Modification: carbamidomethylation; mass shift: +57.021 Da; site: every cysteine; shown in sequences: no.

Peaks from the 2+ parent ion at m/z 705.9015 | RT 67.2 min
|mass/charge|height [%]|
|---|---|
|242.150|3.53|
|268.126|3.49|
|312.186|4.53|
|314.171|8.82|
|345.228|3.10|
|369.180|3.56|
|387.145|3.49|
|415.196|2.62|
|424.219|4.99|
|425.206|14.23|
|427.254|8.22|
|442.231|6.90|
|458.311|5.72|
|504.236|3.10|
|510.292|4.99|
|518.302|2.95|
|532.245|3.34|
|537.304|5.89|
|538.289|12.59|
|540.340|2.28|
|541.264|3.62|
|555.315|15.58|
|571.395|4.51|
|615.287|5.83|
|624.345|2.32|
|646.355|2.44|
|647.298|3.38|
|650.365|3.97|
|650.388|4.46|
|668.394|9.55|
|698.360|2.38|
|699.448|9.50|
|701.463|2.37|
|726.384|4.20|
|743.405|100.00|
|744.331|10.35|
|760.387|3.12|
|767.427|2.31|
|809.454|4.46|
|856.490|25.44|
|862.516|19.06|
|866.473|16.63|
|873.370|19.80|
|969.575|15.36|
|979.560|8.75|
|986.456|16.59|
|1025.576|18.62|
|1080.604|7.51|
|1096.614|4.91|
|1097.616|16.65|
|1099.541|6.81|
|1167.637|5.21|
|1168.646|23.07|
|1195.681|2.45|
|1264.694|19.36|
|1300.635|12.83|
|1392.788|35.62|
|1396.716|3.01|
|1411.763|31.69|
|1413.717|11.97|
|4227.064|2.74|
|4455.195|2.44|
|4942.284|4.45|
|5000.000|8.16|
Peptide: QLAELIPTLEQR
Confidence: good
Elemental formula: C62H107N17O20; Intensity explained: 37%; Bond coverage: 5 of 11; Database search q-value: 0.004; Order not shown by the fragments: Q1-L2, A3-E4, T8-R12
Assigned peaks: 743.405 -> y(6) | 856.490 -> y(7) | 555.315 -> b(5) | 969.575 -> y(8) | 425.206 -> b(4)-17 | 538.289 -> b(5)-17 | 668.394 -> b(6) | 1080.604 -> y(9)-18 | 442.231 -> b(4) | 537.304 -> b(5)-18 | 424.219 -> b(4)-18 | 650.388 -> b(6)-18 | 726.384 -> y(6)-17 | 242.150 -> b(2) | 415.196 -> y(3)-17 | 646.355 -> y(5)
Likely also present: ALELLEEYYNR/2 at m/z 706.86, with 314.171 -> b(3) | 427.254 -> b(4) | 540.340 -> b(5) | 615.287 -> y(4) | 744.331 -> y(5) | 873.370 -> y(6) | 986.456 -> y(7) | 1099.541 -> y(8)

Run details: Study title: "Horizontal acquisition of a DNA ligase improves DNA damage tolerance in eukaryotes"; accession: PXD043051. Species: Adineta vaga. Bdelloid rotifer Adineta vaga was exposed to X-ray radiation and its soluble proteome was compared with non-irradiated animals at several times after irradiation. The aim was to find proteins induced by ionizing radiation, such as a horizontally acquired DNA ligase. The proteins underwent trypsin digestion. Source instrument: timsTOF Pro.